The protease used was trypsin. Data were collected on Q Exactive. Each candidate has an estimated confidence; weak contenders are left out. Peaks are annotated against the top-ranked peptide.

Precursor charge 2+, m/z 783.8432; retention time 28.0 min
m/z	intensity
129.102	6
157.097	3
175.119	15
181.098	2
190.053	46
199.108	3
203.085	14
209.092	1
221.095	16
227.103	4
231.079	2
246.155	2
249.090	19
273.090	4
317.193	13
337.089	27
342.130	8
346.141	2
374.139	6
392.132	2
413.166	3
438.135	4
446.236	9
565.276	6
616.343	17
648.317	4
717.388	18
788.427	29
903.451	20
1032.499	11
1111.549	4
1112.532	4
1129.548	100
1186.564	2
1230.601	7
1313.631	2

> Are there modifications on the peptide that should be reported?
Yes, the peptide bears acetylation on the N-terminus, oxidation on M1 and oxidation on M2.

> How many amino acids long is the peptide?
Length: 14 residues.

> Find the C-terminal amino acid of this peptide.
R, that is, arginine.

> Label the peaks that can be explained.
y1 +R at 175.12, y2 +A at 246.16, y3 +A at 317.19, y4 +E at 446.24, y6 +GL at 616.34, y7 +T at 717.39, y8 +A at 788.43, y9 +D at 903.45, y10 +E at 1032.50, y11 +P at 1129.55, y11 2+ at 565.28, y12 +T at 1230.60, b1 +[Acetyl]-M[Oxidation] at 190.05, b2 +M[Oxidation] at 337.09, b3 +T at 438.14, y11-H2O at 1111.55, y11-NH3 at 1112.53, y13-CH4SO at 1313.63, b2-CH4SO at 273.09, b3-CH4SO at 374.14, int TP-H2O at 181.10, int TP at 199.11, int PE-H2O at 209.09, int M[Oxidation]T-CO at 221.10, int PE at 227.10, int M[Oxidation]T-H2O at 231.08, int M[Oxidation]T at 249.09, int PED at 342.13, int M[Oxidation]TP at 346.14, int PEDA at 413.17

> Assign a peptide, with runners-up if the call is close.
[Acetyl]-M[Oxidation]M[Oxidation]TPEDATGLEAAR (99%)

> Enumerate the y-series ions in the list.
y1, y2, y3, y4, y6, y7, y8, y9, y10, y11 and y12.